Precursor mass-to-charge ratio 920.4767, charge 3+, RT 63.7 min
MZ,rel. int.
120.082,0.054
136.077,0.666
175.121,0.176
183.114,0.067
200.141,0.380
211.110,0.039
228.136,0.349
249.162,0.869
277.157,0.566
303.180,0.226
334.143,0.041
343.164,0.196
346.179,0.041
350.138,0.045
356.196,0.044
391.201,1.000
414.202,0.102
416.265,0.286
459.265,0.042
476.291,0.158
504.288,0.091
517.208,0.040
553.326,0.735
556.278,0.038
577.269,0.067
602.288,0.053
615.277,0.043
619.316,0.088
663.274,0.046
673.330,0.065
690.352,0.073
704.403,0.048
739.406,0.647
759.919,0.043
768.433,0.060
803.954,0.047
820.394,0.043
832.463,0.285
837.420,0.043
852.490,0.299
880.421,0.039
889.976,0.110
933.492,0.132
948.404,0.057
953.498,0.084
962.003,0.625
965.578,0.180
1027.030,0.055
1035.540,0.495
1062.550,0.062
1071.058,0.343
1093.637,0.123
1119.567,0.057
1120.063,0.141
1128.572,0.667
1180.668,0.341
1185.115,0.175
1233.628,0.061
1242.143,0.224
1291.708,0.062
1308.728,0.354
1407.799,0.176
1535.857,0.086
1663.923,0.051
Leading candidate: YLNIDAFGSDGAQVQSQLLWHLQR [very strong]
Modified residues: none; Calculated mass: 2758.3827 Da; Error: +9.3 ppm; From protein: Probable N-acetyltransferase 16 (NAT16, Q8N8M0); Position in protein: 296-319; Observed mass: 2758.408 Da
Peak assignments: 175.121 (y1), 303.180 (y2), 416.265 (y3), 553.326 (y4), 739.406 (y5), 852.490 (y6), 965.578 (y7), 1093.637 (y8), 1180.668 (y9), 1308.728 (y10), 1407.799 (y11), 704.403 (y11(2+)), 1535.857 (y12), 768.433 (y12(2+)), 803.954 (y13(2+)), 1663.923 (y14), 832.463 (y14(2+)), 889.976 (y15(2+)), 933.492 (y16(2+)), 962.003 (y17(2+)), 1035.540 (y18(2+)), 1071.058 (y19(2+)), 1128.572 (y20(2+)), 1185.115 (y21(2+)), 1242.143 (y22(2+)), 277.157 (b2), 391.201 (b3), 504.288 (b4), 619.316 (b5), 690.352 (b6), 837.420 (b7), 1291.708 (y10-NH3), 759.919 (y12-NH3(2+)), 953.498 (y17-NH3(2+)), 1027.030 (y18-NH3(2+)), 1062.550 (y19-NH3(2+)), 1119.567 (y20-H2O(2+)), 1120.063 (y20-NH3(2+)), 1233.628 (y22-NH3(2+)), 602.288 (b5-NH3), 673.330 (b6-NH3), 820.394 (b7-NH3), 249.162 (a2), 476.291 (a4), 200.141 (internal LN-CO), 228.136 (internal LN), 334.143 (internal DAF), 343.164 (internal NID), 356.196 (internal QVQ), 414.202 (internal NIDA), 120.082 (Imm-F), 136.077 (Imm-Y)

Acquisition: The origin of the sample is Homo sapiens. Proteolysis was carried out with trypsin. The fragments were produced by HCD.